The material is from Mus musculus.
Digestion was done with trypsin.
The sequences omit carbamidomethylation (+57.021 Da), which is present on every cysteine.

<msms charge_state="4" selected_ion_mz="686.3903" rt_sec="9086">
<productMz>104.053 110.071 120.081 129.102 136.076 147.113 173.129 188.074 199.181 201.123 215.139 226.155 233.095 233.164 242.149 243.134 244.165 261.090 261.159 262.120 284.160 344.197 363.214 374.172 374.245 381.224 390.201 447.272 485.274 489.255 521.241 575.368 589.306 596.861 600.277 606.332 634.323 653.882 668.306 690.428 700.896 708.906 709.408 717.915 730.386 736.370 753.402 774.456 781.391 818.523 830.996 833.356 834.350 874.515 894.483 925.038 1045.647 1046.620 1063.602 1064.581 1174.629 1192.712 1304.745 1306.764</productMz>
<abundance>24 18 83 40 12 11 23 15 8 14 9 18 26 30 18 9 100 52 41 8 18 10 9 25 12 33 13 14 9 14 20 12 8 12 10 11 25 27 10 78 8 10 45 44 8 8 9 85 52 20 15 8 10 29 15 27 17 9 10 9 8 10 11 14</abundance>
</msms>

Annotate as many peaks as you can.
y1 at 147.113, y2 at 244.165, y3 at 381.224, y6 at 690.428, y7 at 818.523, y9 at 1045.647, y10 at 1192.712, y10^2+ at 596.861, y11 at 1306.764, y11^2+ at 653.882, y12^2+ at 717.915, y13^2+ at 774.456, y14^2+ at 830.996, y15^2+ at 874.515, y16^2+ at 925.038, b2 at 261.090, b3 at 374.172, b4 at 521.241, b5 at 634.323, b6 at 781.391, b7 at 894.483, y1-18 at 129.102, y2-18 at 226.155, y3-18 at 363.214, y12-17^2+ at 709.408, a2 at 233.095, a5 at 606.332, a6 at 753.402, internal SI-28 at 173.129, internal SI at 201.123, internal LT at 215.139, internal LF-28 at 233.164, internal LQ at 242.149, internal EL at 243.134, internal LF at 261.159, internal NF at 262.120, internal LFL at 374.245, internal ELF at 390.201, internal PLVH at 447.272, imm. M at 104.053, imm. H at 110.071, imm. F at 120.081

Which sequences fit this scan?
- MELFLFLTSILQNFNLKPLVHPK, probability 0.99